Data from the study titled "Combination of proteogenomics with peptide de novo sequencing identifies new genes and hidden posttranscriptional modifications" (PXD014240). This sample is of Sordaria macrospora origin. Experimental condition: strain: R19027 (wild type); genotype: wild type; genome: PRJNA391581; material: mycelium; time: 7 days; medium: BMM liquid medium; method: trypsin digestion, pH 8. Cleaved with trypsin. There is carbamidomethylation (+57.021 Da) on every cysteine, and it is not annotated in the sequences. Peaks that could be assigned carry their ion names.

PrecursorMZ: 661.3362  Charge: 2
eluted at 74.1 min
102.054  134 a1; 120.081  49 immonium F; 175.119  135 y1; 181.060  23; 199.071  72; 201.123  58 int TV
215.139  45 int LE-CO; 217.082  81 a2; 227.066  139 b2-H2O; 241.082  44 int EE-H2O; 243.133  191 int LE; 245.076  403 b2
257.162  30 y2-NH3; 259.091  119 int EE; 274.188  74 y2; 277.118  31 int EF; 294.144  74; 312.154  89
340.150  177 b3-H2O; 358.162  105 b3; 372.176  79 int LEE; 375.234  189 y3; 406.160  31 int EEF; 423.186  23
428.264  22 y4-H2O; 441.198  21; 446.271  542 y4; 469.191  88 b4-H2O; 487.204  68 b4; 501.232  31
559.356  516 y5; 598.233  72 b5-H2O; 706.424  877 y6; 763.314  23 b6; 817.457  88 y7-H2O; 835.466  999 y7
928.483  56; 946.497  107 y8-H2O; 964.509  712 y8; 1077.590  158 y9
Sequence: EDLEEFIATVR
Est. probability: 99%
PTMs: none
Monoisotopic mass: 1320.6561 Da
Error: +1.3 ppm
Share of listed intensity explained: 94%
Source protein: Uncharacterized protein (SMACR_00387, A0A8S8ZRB3)
Position in protein: 421-431
Organism: Sordaria macrospora
Measured neutral mass: 1320.658 Da
Stretches of unproven order: E1-D2